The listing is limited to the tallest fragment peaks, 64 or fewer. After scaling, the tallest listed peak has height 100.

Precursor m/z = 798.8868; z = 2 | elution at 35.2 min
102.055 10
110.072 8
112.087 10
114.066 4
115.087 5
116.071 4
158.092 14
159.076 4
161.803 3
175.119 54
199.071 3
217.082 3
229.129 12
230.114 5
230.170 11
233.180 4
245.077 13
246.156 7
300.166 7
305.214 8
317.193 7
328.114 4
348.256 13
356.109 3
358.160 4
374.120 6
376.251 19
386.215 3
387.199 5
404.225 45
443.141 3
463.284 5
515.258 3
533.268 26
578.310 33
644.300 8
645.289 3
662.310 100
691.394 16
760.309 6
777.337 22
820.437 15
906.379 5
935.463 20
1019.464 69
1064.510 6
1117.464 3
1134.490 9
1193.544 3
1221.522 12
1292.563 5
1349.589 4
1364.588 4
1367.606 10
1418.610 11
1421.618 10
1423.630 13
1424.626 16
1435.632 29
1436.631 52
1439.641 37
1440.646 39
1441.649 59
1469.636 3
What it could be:
1. (+304.21)-ASDLEDEESAAR	very high
Mods: a TMTpro tag on the N-terminus
Calculated mass: 1595.7599 Da
Cleavages seen: 11 of 11
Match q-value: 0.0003
Species: Homo sapiens
Neutral mass: 1595.759 Da
What each peak is: 175.119 = y1, 246.156 = y2, 317.193 = y3, 404.225 = y4, 533.268 = y5, 662.310 = y6, 777.337 = y7, 906.379 = y8, 1019.464 = y9, 1134.490 = y10, 1221.522 = y11, 376.251 = b1, 463.284 = b2, 578.310 = b3, 691.394 = b4, 820.437 = b5, 935.463 = b6, 1064.510 = b7, 1193.544 = b8, 158.092 = y1-NH3, 229.129 = y2-NH3, 300.166 = y3-NH3, 386.215 = y4-H2O, 387.199 = y4-NH3, 515.258 = y5-H2O, 644.300 = y6-H2O, 645.289 = y6-NH3, 760.309 = y7-NH3, 1117.464 = y10-NH3, 348.256 = a1, 159.076 = internal-SA, 199.071 = internal-ES-H2O, 217.082 = internal-ES, 230.114 = internal-SAA, 245.077 = internal-ED, 356.109 = internal-EDE-H2O, 358.160 = internal-DLE, 374.120 = internal-EDE, 102.055 = imm. E, 112.087 = imm. R-NH3, 305.214 = intact tag

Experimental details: Sample from Homo sapiens. The sample: strain: PC3; fraction: 12. The protease here was trypsin. How were the spectra acquired? On Q Exactive, using HCD.